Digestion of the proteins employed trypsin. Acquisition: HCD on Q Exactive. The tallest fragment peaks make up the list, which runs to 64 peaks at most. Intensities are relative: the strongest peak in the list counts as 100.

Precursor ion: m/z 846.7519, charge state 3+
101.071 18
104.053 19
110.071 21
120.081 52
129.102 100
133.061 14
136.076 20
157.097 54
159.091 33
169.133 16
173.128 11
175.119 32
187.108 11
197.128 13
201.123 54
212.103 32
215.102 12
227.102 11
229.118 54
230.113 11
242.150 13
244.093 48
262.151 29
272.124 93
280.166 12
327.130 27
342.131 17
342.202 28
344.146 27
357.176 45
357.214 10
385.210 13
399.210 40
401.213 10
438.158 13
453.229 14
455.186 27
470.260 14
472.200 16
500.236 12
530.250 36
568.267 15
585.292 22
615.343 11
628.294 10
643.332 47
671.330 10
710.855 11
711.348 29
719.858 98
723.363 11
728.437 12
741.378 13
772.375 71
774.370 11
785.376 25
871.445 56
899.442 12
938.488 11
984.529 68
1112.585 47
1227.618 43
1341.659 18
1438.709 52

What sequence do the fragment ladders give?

In neutral form, the 3+ precursor at m/z 846.7519 has a mass of 2537.234 Da.

The y ladder begins at 19.018 (water plus a proton) and is read from the C-terminus:
y1 175.119: +156.101 = R
y2 262.151: +87.032 = S
y3 399.210: +137.059 = H
y4 530.250: +131.040 = M
y5 643.332: +113.082 = L/I
y6 772.375: +129.043 = E
y7 871.445: +99.070 = V
y8 984.529: +113.084 = L/I
y9 1112.585: +128.056 = Q
y10 1227.618: +115.033 = tentatively D
y11 1341.659: +114.041 = N
y12 1438.709: +97.050 = P
Beyond the last y ion, up to the whole peptide (MH+): 1099.53 = a gap that this step does not resolve

b series | from N-terminus | start H+ (1.007):
b? 157.097: +156.090 = possibly R, or G + V
b? 272.124: +115.027 = D
b? 385.210: +113.086 = L/I
b? 500.236: +115.026 = D
b? 628.294: +128.058 = Q
b? 741.378: +113.084 = L/I

b 741.378 plus y 1438.709 differs from the neutral mass plus two protons by 359.16 = a gap that this step does not resolve

Together the steps give [156.090]DLDQL[359.16]PN[115.033]QLVELMHSR, with each open stretch written as its mass. Read L as L or I.

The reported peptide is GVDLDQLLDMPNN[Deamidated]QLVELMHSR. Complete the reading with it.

156.090 Da is GV, whose residues add up to 156.090.
359.16 Da is LDM, whose residues add up to 359.151.
115.033 Da is N[Deamidated], whose residues add up to 115.027.
The whole peptide comes to 2537.225 Da, against 2537.234 measured.

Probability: 90%
Other contenders: GVDLDQLLDMPN[Deamidated]NQLVELMHSR, probability 10%
Fragment ions (first sequence):
m/z 101.071: immonium Q
m/z 104.053: immonium M
m/z 110.071: immonium H
m/z 129.102: a2
m/z 157.097: b2
m/z 175.119: y1
m/z 187.108: internal VD-CO
m/z 201.123: internal DL-CO
m/z 212.103: internal PN
m/z 215.102: internal VD
m/z 229.118: internal DL
m/z 242.150: internal QL
m/z 244.093: internal DQ
m/z 262.151: y2
m/z 272.124: b3
m/z 327.130: internal PNN[Deamidated]
m/z 342.202: internal LLD
m/z 344.146: internal DLD
m/z 357.176: internal LDQ
m/z 357.214: a4
m/z 385.210: b4
m/z 399.210: y3
m/z 455.186: internal PNN[Deamidated]Q
m/z 470.260: internal LDQL
m/z 472.200: internal DLDQ
m/z 500.236: b5
m/z 530.250: y4
m/z 628.294: b6
m/z 643.332: y5
m/z 671.330: y11++
m/z 710.855: y12-H2O++
m/z 711.348: y12-NH3++
m/z 719.858: y12++
m/z 723.363: b7-H2O
m/z 741.378: b7
m/z 772.375: y6
m/z 785.376: y13++
m/z 871.445: y7
m/z 899.442: y15++
m/z 984.529: y8
m/z 1112.585: y9
m/z 1227.618: y10
m/z 1341.659: y11
m/z 1438.709: y12